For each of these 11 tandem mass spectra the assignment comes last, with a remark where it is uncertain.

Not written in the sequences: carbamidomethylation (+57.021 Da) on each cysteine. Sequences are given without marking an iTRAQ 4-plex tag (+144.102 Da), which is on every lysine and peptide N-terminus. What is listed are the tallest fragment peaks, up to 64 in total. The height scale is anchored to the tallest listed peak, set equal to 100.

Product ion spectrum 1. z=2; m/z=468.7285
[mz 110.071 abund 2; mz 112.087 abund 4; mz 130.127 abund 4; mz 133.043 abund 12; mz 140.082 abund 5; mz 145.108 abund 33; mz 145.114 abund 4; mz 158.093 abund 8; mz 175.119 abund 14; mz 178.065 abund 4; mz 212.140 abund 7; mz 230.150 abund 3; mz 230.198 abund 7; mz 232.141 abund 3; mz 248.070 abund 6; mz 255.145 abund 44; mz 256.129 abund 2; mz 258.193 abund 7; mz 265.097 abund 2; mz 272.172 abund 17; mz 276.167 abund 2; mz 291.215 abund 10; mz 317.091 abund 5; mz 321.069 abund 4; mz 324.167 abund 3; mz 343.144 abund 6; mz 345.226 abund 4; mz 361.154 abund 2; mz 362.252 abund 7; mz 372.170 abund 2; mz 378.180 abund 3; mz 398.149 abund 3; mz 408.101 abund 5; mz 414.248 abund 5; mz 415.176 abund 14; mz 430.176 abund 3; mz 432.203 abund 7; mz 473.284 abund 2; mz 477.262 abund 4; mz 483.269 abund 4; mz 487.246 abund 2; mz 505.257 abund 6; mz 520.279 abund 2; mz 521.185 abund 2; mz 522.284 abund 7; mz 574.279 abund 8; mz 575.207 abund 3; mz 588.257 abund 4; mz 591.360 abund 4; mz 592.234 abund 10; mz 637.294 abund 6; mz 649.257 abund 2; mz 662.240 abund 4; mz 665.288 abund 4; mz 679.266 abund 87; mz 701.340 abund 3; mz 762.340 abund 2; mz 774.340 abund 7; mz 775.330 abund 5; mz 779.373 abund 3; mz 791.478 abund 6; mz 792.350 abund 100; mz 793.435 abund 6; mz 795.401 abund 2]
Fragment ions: no assignments
Suggested sequence: none found

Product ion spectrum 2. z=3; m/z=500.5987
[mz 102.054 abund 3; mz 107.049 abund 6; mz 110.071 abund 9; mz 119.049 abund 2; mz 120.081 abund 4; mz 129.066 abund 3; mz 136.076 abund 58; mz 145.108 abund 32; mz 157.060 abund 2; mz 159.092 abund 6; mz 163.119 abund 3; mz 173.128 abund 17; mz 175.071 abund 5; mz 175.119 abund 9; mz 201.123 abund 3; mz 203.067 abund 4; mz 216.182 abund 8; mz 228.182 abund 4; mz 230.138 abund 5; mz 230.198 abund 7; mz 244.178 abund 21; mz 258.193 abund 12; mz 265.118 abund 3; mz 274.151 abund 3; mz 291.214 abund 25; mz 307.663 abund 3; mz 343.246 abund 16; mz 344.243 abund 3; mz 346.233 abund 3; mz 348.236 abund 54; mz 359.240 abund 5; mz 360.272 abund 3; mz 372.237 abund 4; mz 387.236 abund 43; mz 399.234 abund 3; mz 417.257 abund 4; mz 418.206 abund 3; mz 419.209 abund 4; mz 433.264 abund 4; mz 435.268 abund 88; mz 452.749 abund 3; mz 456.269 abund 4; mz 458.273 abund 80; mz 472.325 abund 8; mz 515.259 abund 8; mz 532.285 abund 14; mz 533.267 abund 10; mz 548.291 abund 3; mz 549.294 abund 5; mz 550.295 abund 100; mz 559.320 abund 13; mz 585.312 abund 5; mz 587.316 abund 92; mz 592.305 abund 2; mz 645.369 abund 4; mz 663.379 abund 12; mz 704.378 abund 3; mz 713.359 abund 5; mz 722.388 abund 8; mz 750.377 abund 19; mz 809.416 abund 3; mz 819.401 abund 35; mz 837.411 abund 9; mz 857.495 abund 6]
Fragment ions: 550.295 y4, 435.268 y3, 136.076 Y immonium, 819.401 b5-H2O, 145.108 tag ion, 532.285 y4-H2O, 663.379 y5, 533.267 b7^2, 837.411 b5, 175.119 y1, 419.209 b5^2, 120.081 F immonium, 417.257 y3-H2O, 645.369 y5-H2O, 548.291 y8-H2O^2, 809.416 a5
Suggested sequence: QNYRMIDFLR
Confidence: long shot, 30%

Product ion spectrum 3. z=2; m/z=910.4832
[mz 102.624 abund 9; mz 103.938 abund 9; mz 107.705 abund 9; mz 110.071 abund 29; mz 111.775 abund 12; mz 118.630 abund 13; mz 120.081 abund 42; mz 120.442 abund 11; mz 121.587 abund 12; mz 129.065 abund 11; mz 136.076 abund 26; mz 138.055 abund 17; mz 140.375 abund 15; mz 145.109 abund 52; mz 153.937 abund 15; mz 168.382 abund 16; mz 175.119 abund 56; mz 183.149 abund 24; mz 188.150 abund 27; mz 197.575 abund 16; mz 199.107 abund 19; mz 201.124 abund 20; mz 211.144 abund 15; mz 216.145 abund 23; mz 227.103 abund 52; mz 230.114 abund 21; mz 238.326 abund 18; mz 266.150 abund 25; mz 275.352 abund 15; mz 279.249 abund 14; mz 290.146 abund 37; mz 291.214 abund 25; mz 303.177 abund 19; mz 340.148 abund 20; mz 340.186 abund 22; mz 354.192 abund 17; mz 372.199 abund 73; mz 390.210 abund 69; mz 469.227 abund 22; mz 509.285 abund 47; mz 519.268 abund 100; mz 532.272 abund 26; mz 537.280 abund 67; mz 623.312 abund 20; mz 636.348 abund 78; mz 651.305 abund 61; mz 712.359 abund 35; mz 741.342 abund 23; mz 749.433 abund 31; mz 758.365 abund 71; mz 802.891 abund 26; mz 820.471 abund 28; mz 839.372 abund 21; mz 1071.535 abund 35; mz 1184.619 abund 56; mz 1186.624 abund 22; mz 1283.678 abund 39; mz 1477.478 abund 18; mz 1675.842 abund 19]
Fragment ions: no assignments
Suggested sequence: unassigned

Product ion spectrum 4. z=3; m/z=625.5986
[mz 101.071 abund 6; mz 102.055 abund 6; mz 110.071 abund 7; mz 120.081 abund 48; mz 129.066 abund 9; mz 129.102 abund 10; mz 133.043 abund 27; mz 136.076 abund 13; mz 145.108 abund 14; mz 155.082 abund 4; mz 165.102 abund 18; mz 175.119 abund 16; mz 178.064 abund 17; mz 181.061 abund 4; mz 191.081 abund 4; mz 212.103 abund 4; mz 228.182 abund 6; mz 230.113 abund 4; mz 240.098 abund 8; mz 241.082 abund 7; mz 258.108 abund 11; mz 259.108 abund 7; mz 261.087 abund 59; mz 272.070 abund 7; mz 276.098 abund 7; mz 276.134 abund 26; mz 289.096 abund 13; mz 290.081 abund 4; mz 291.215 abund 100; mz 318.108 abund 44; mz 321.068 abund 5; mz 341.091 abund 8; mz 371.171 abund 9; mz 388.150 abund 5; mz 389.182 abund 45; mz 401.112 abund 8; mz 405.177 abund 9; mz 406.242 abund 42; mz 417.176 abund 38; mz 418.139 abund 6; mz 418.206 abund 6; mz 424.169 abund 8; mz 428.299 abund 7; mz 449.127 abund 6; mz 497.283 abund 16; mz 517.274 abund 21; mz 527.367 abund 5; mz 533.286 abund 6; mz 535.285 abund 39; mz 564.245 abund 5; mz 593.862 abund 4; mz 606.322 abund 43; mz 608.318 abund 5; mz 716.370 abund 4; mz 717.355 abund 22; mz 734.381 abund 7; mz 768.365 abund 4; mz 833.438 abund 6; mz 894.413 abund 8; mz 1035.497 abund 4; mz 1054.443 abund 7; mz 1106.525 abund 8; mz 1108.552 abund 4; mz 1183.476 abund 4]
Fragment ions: no assignments
Suggested sequence: unassigned

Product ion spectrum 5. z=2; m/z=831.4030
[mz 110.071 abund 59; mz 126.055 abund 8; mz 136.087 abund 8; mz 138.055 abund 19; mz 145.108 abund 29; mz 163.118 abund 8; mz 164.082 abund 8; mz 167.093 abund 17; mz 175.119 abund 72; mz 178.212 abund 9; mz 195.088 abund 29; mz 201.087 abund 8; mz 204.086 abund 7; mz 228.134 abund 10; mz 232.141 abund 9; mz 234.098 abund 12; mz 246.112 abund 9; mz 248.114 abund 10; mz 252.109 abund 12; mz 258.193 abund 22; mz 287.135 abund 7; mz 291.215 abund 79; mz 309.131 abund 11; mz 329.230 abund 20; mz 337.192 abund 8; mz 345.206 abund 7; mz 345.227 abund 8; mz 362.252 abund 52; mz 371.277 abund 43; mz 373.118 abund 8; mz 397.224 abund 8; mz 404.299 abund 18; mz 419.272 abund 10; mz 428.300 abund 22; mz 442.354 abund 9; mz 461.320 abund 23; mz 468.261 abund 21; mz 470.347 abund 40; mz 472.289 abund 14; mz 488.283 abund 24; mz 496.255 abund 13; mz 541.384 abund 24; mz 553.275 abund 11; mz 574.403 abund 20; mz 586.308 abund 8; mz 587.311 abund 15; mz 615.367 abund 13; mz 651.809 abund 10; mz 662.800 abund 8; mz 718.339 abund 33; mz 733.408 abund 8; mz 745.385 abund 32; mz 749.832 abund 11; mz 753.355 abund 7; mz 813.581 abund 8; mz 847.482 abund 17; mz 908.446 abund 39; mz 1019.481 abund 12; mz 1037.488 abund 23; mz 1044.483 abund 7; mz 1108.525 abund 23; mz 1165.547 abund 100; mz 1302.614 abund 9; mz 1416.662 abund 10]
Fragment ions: no assignments
Suggested sequence: no confident match

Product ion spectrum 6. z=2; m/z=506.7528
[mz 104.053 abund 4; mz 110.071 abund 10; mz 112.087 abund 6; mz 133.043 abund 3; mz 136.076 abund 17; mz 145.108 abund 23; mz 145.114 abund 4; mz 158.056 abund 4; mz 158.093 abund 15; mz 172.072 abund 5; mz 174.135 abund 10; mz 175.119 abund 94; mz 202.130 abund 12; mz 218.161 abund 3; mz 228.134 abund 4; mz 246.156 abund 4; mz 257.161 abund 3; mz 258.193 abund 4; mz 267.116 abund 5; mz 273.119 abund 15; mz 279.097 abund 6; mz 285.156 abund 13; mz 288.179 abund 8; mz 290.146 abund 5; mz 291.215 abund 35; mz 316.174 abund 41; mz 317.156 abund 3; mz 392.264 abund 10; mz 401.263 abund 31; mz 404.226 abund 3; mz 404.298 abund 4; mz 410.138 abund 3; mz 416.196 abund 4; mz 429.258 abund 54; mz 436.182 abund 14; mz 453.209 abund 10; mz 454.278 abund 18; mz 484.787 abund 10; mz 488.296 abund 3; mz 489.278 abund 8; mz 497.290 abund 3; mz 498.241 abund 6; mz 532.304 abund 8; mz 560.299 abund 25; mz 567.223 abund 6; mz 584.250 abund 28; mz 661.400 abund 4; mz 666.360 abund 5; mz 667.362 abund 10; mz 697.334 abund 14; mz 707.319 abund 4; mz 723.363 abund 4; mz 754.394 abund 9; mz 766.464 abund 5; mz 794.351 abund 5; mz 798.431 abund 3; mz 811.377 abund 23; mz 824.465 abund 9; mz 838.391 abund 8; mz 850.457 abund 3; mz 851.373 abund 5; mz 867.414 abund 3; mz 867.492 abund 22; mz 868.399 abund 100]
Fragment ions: 175.119 y1, 560.299 b4, 811.377 y6, 136.076 Y immonium, 158.093 y1-NH3, 273.119 y2-NH3, 436.182 y3-NH3, 202.130 b1, 174.135 a1, 453.209 y3, 838.391 b6, 498.241 p-NH3^2, 112.087 R-NH3 immonium, 794.351 y6-NH3, 290.146 y2, 707.319 y5-NH3, 723.363 b5
Suggested sequence: GSRDYDR
Confidence: long shot, 30%

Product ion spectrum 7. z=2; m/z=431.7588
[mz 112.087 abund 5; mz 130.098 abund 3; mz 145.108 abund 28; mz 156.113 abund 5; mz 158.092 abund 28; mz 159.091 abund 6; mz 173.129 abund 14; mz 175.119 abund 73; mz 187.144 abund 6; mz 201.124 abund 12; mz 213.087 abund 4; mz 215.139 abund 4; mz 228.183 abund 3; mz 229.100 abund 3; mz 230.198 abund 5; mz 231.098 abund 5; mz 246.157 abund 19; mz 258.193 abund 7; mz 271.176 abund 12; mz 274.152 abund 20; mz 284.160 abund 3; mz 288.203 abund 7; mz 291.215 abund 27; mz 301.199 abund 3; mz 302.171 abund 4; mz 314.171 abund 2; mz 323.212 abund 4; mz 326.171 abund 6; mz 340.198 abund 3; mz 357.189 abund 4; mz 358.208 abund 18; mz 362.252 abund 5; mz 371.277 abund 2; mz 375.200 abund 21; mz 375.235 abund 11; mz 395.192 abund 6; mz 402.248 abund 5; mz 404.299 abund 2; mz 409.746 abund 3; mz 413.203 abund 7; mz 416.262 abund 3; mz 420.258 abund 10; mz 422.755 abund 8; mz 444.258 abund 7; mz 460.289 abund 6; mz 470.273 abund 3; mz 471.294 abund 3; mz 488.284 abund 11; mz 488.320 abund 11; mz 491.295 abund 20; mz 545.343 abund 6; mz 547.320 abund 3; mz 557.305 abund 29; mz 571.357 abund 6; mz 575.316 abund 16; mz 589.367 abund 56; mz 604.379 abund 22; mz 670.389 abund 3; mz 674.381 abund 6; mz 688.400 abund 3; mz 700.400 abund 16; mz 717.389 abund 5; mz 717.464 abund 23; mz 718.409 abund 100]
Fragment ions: no assignments
Suggested sequence: not identified

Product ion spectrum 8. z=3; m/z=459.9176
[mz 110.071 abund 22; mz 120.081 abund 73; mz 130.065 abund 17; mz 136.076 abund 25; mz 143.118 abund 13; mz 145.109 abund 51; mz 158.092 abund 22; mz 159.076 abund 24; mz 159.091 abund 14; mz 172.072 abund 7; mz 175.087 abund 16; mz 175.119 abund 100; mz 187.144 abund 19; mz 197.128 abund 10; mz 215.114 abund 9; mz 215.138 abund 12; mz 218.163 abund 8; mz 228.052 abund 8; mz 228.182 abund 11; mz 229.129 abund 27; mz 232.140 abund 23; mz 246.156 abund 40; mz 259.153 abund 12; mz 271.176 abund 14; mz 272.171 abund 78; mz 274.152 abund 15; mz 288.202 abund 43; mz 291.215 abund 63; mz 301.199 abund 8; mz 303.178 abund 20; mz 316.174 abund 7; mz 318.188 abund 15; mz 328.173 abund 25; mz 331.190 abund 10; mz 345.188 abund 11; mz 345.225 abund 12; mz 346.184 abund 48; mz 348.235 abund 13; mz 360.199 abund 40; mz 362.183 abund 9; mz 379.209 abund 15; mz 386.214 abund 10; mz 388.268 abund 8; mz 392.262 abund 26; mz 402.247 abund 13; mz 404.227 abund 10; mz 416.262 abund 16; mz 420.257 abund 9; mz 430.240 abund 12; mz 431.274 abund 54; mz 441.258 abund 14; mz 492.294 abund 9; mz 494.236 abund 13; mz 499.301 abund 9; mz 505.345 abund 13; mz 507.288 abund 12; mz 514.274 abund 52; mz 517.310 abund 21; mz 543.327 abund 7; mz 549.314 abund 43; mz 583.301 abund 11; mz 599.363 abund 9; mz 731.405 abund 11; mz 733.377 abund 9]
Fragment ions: no assignments
Suggested sequence: not identified

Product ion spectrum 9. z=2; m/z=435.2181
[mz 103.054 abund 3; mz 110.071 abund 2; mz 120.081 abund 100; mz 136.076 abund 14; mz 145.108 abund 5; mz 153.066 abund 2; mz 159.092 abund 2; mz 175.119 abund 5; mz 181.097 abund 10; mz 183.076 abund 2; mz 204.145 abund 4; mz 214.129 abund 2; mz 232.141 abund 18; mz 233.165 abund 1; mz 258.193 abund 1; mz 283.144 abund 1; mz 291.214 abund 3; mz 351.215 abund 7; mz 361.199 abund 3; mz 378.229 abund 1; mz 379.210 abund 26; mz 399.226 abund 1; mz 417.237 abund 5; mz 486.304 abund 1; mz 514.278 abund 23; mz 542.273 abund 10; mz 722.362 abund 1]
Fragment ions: no assignments
Suggested sequence: no peptide assigned

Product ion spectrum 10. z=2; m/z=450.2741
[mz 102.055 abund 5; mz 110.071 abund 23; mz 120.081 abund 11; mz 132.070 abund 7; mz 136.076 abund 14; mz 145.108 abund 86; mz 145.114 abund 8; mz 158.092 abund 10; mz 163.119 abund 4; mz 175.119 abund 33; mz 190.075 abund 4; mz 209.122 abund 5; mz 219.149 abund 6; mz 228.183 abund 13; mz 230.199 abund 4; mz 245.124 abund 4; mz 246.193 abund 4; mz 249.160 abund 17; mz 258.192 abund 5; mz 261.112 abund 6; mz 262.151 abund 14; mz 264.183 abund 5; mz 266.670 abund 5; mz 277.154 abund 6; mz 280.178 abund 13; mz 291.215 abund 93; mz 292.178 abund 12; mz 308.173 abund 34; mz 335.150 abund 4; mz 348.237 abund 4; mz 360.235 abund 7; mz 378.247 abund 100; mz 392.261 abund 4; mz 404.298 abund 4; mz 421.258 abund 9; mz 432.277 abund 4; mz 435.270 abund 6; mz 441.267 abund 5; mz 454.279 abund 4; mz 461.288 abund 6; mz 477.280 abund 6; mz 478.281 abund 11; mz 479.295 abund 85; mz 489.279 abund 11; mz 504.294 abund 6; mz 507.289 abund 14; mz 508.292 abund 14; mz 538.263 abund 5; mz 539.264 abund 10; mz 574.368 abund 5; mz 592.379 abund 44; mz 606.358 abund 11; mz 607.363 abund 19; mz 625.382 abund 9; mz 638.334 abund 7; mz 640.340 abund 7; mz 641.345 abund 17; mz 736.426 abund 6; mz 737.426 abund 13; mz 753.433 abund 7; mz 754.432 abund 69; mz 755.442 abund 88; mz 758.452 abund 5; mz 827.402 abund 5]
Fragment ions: no assignments
Suggested sequence: unknown

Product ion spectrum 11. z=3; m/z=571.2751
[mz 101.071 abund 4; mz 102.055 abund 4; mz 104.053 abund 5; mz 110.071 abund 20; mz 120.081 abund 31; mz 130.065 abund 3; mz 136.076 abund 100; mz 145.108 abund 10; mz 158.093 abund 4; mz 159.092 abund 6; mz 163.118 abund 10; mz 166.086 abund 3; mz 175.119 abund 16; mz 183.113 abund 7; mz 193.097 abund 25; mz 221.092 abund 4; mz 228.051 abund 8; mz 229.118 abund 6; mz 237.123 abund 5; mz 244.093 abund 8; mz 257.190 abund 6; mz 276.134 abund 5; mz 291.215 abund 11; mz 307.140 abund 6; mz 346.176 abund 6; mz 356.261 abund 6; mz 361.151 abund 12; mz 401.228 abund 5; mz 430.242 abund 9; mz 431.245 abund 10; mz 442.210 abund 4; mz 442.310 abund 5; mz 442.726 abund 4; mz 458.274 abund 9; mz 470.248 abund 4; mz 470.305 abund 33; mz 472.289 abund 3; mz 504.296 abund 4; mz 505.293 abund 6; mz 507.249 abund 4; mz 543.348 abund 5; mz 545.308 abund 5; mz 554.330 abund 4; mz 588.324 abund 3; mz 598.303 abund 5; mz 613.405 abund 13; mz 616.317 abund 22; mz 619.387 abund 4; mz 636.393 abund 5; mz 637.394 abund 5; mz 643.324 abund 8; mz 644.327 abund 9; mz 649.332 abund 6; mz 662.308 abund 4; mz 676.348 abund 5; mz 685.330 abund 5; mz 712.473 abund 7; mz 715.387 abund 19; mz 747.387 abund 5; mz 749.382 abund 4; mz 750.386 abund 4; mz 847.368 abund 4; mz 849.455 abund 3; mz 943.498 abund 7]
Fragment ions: no assignments
Suggested sequence: not identified

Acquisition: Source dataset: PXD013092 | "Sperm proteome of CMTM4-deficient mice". The sample material stems from Mus musculus. Cmtm4 knockout mice made by CRISPR-Cas9 show male infertility. Sperm proteins from pooled knockout and wild-type mice were compared by iTRAQ-labelled quantitative proteomics. Recorded for this sample: material: sperm; itraq mix: Cmtm4 knockout and wild type. The digesting enzyme was trypsin. Measurements were performed with Q Exactive as the instrument.